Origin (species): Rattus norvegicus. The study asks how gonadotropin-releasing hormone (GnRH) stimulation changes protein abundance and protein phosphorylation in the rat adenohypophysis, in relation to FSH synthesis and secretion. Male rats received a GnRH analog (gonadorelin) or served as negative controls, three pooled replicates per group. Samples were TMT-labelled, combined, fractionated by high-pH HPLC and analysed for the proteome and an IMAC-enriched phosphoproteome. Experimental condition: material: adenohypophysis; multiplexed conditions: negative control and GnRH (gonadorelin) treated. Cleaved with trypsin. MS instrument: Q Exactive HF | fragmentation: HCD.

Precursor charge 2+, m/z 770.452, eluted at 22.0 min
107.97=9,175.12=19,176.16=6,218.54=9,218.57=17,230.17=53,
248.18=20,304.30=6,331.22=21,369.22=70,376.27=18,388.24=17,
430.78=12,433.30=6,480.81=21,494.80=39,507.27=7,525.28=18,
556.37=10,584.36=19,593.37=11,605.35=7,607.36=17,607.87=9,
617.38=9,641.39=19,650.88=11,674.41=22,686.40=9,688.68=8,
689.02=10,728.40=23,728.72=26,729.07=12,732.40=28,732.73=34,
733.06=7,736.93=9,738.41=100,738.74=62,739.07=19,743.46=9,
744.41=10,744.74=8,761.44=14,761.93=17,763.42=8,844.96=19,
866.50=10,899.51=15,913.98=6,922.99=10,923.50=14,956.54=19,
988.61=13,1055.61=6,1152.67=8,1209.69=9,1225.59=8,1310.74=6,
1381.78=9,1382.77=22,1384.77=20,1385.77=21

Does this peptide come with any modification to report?
Yes (a TMT 6/10/11-plex tag on the N-terminus and a TMT 6/10/11-plex tag on K12).

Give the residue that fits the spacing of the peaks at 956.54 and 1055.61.
The observed gap, 99.07, agrees with the residue mass of valine (V), 99.07.

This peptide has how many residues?
Number of residues: 12.

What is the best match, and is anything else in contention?
[TMT6plex]-TGPVGPQGPSGK[TMT6plex] (confident, 99%)

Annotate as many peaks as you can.
mz,ion
230.17,tag ion
331.22,b1
376.27,y1
388.24,b2
433.30,y2
556.37,a4
584.36,b4
605.35,y11^2
617.38,y4
641.39,b5
674.41,y5
761.44,precursor-H2O^2
761.93,precursor-NH3^2
866.50,b7
899.51,y7
923.50,b8
956.54,y8
1055.61,y9
1152.67,y10
1209.69,y11